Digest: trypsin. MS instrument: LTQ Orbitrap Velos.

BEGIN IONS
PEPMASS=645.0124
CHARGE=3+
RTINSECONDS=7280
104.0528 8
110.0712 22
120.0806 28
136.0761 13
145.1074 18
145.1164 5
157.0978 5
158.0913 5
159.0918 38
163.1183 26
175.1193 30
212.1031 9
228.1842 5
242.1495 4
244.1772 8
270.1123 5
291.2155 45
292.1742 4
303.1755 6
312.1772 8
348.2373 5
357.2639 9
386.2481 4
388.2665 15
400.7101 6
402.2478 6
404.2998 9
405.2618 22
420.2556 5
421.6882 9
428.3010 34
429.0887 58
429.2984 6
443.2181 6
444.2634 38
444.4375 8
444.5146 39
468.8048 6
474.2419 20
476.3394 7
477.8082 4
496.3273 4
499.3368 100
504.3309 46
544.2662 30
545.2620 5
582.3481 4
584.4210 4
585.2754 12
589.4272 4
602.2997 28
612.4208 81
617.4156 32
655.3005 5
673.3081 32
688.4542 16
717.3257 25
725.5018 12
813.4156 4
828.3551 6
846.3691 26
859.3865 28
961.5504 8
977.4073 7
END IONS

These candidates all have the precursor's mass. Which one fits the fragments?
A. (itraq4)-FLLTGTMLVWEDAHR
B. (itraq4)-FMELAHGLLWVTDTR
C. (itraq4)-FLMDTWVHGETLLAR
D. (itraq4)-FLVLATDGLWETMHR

Option D: (itraq4)-FLVLATDGLWETMHR.

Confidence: 99%
Peaks accounted for: y(1) (175.1193); y(2) (312.1772); y(3) (443.2181); y(4) (544.2662); y(5) (673.3081); y(6) (859.3865); b(1) (292.1742); b(2) (405.2618); b(3) (504.3309); b(4) (617.4156); b(5) (688.4542); b(8) (961.5504); y(1)-NH3 (158.0913); y(5)-H2O (655.3005); y(6)-NH3++ (421.6882); a(3) (476.3394); M immonium (104.0528); H immonium (110.0712); F immonium (120.0806); W immonium (159.0918)